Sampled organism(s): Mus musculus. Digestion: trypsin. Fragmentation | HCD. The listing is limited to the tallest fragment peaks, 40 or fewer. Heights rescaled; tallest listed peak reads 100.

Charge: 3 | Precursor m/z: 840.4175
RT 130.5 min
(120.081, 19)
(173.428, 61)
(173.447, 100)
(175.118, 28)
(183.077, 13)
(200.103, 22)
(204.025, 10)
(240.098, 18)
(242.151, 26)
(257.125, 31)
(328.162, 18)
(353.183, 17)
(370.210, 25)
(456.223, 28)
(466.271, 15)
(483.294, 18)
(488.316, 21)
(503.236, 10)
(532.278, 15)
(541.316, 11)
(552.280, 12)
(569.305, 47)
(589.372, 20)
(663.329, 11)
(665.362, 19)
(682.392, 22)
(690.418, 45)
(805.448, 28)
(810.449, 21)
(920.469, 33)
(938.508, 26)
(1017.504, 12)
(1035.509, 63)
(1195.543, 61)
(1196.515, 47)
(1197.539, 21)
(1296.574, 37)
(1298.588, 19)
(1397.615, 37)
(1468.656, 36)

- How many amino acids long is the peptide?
  It has 22 residues.

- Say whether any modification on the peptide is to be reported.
  Yes, it carries carbamidomethylation on C13.

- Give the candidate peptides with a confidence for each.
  {"AQQQLLQQLATTC(cam)DDDTTSLLR": 0.99}

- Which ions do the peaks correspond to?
  y(1) 175.118, b(2)-NH3 183.077, b(2) 200.103, int QL 242.151, int QQ 257.125, b(3) 328.162, int QQL 370.210, b(4) 456.223, int QQLL 483.294, y(4) 488.316, b(5)-NH3 552.280, b(5) 569.305, y(5) 589.372, b(6)-NH3 665.362, b(6) 682.392, y(6) 690.418, y(7) 805.448, b(7) 810.449, y(8) 920.469, b(8) 938.508, y(9)-H2O 1017.504, y(9) 1035.509, y(10) 1195.543, y(11) 1296.574, y(12) 1397.615, y(13) 1468.656

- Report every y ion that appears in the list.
  y1, y4, y5, y6, y7, y8, y9, y10, y11, y12 and y13.

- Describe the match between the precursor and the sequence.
  The calculated m/z equals 840.4184; accordingly, the error equals -1.1 ppm.

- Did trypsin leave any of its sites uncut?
  Missed cleavages: none.